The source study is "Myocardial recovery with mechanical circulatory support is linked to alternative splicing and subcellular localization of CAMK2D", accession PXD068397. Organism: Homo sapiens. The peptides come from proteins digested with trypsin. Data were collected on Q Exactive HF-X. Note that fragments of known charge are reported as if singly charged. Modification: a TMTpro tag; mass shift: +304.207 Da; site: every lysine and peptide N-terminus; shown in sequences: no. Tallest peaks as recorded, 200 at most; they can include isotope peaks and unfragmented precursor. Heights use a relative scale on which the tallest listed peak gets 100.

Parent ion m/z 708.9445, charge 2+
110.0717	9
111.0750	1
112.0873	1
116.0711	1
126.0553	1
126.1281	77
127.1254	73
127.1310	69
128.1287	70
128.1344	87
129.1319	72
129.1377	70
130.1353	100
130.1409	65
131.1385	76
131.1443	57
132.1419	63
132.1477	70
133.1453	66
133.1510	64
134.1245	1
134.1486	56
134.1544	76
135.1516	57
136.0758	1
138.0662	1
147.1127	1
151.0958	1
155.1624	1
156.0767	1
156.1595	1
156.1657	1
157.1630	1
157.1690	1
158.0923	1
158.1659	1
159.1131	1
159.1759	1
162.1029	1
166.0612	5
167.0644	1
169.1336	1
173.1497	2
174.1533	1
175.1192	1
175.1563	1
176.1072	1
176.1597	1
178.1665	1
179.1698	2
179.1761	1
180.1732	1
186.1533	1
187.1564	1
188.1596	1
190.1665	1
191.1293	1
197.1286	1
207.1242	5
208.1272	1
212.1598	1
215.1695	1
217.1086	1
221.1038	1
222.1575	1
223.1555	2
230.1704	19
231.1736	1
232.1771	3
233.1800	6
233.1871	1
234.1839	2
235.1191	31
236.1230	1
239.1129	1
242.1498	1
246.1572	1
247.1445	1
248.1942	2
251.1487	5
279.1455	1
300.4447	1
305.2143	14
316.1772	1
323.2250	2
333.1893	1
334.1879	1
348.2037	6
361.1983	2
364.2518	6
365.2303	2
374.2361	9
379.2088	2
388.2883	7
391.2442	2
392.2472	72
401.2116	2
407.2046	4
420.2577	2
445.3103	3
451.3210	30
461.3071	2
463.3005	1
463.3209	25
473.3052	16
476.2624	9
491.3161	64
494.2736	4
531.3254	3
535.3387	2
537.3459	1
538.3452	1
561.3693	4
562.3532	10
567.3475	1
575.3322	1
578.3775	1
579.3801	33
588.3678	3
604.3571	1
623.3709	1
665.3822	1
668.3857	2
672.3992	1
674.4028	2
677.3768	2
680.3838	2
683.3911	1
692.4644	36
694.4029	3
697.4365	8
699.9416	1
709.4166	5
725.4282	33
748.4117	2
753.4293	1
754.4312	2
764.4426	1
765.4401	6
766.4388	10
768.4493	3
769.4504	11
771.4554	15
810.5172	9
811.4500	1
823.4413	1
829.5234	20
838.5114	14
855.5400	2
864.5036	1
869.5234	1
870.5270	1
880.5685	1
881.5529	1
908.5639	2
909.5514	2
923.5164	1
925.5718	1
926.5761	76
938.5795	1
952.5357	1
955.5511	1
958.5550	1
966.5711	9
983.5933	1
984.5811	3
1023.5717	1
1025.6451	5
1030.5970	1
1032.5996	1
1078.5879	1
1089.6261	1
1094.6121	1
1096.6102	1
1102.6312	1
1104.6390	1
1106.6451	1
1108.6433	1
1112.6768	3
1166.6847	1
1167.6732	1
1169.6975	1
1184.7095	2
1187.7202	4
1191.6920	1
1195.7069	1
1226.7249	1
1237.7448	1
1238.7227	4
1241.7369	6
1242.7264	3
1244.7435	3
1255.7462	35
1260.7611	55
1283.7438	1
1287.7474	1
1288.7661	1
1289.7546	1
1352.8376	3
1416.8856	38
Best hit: SVPHLQK, secure, 99%
PTMs: only the fixed ones; Formula: C52[13C]14H111N13[15N]4O16; Explained intensity: 85%; Bond coverage: 6 of 6; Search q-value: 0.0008; Neutral mass: 1415.874 Da; Stretches of unproven order: none
Matched peaks: reporter ion 130.1353, reporter ion 128.1344, reporter ion 126.1281, y_5 926.5761, reporter ion 131.1385, reporter ion 134.1544, reporter ion 127.1254, b_1 392.2472, reporter ion 129.1319, reporter ion 132.1477, reporter ion 129.1377, reporter ion 128.1287, reporter ion 127.1310, reporter ion 133.1453, reporter ion 130.1409, reporter ion 133.1510, b_2 491.3161, reporter ion 132.1419, reporter ion 135.1516, reporter ion 131.1443, reporter ion 134.1486, precursor 1416.8856, y_3 692.4644, b_4 725.4282, y_2 579.3801, int(PH) 235.1191, y_1 451.3210, a_2 463.3209, y_4 829.5234, b_2-H2O 473.3052, intact tag 305.2143, b_5 838.5114, y_2-NH3 562.3532, b_6 966.5711, immonium H 110.0717, int(PHLQ) 476.2624, a_5 810.5172, a_4 697.4365, int(PHL) 348.2037, a_1 364.2518, y_6 1025.6451, int(HL) 251.1487, int(PH-CO) 207.1242, y_2-H2O 561.3693, b_3 588.3678, int(HLQ) 379.2088, int(HL-CO) 223.1555, y_5-NH3 909.5514, int(VPH) 334.1879, precursor-H2O^2+ 699.9416, a_6 938.5795, int(PH) isotope 236.1230, int(LQ) 242.1498, int(VP-CO) 169.1336, int(VP) 197.1286, immonium H isotope 111.0750, int(PH-CO) isotope 208.1272